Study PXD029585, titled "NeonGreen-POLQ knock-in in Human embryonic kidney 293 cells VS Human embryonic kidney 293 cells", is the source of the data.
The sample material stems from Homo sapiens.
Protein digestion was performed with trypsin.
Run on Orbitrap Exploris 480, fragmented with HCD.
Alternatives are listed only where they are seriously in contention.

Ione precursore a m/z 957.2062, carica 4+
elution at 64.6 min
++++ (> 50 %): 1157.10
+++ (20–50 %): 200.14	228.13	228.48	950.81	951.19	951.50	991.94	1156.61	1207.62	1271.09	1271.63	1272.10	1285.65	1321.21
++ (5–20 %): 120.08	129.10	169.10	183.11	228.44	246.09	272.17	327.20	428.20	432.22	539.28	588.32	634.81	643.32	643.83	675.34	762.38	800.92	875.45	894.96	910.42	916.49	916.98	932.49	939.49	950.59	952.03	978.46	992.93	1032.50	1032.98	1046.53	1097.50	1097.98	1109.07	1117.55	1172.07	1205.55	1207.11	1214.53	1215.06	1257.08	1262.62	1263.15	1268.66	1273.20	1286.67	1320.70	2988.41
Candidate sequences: {"NMTPGQNREQRESGFSYPNFSLPAANGLSSGVGGGGGK": "90%"}
Mods: none | Molecular formula: C161H249N51O56S | Mass error: +0.8 ppm | Explained intensity: 24% | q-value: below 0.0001 | Protein: Nuclear pore complex protein Nup153 (NUP153, P49790) | Position in protein: 411-448 | Protein's organism: Homo sapiens | Residues the ladder does not order: N1-M2, T3-S16, P18-N19, F20-S21, P23-A24, G31-V32, G33-K38
Peak labels: 1271.09: b22^2; 1285.65: y16; 991.94: b17^2; 1214.53: b21^2; 643.32: y16^2; 1205.55: b21-18^2; 932.49: y12; 675.34: y9; 1046.53: y13; 762.38: y10; 432.22: y6; 120.08: imm(F); 588.32: y8; 1097.50: b19^2; 910.42: b16^2; 634.81: y16-17^2; 129.10: y1-18; 875.45: y11; 1117.55: y14; 246.09: b2